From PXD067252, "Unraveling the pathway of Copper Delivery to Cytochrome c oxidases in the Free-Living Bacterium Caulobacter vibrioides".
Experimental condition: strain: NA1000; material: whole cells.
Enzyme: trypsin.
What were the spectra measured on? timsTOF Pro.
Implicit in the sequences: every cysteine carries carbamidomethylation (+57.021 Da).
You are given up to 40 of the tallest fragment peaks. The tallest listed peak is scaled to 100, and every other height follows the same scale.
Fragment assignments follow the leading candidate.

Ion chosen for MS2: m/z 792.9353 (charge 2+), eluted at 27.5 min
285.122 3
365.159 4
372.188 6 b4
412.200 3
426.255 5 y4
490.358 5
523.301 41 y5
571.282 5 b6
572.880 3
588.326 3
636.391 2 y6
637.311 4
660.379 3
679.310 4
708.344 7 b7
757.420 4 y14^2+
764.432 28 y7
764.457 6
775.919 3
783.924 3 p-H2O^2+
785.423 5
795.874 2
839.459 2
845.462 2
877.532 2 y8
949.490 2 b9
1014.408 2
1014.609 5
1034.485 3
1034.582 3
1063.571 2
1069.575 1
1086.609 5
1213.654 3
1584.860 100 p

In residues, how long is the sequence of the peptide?
15 residues in total.

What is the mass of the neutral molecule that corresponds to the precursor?
Neutral mass: 1583.856 Da; formula: (m/z − 1.00728) × 2.

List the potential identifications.
1. AAQTQAHIQIPPGPR (prob. 0.99)

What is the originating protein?
Energy-dependent translational throttle protein EttA (ettA, A0A0H3CA59), residues 304 to 318.

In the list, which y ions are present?
y4, y5, y6, y7, y8 and y14.

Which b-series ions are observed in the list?
b4, b6, b7 and b9.

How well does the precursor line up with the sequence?
The computed m/z is 792.9339; the error is therefore +1.8 ppm.